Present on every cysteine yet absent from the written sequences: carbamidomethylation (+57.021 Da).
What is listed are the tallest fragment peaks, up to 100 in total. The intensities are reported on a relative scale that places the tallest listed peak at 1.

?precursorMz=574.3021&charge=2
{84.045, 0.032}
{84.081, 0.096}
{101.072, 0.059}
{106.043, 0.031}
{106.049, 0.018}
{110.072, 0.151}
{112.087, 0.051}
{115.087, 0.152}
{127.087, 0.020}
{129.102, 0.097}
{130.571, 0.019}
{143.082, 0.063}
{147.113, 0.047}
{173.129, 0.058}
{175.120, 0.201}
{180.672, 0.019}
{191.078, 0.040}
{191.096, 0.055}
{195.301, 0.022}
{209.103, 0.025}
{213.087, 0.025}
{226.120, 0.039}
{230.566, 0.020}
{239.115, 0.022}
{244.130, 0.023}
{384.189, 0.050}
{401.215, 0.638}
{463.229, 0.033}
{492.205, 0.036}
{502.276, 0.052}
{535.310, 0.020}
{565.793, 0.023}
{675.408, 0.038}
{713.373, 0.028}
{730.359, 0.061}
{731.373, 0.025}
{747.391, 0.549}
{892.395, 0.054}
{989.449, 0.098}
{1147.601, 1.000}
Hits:
1. RIQHPDPER (prob. 0.85)
Theoretical neutral mass: 1146.5894 Da; Precursor mass error: +0.2 ppm; Backbone bonds with an ion: 3 of 8; Measured neutral mass: 1146.590 Da; Residues whose order the peaks leave open: R1-H4, P5-D6, P7-E8
Explained peaks:
y1	175.12
y3	401.22
b4	535.31
b6	747.39
y3-NH3	384.19
b6-NH3	730.36
precursor-NH3++	565.79
precursor	1147.60
int PD	213.09
E-H2O immonium	84.05
Q immonium	101.07
H immonium	110.07
R-NH3 immonium	112.09

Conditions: The sample analysed here came from Streptomyces rimosus subsp. rimosus. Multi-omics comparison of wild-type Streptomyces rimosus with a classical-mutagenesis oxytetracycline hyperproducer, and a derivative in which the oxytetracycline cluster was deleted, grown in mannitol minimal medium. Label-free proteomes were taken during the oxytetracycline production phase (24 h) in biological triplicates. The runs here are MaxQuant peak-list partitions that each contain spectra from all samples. Recorded for this sample: material: cells. Protease for the digest: trypsin. Acquisition was done on Q Exactive HF. The peak lists were processed by MaxQuant, which moves fragments of known charge to their 1+ m/z.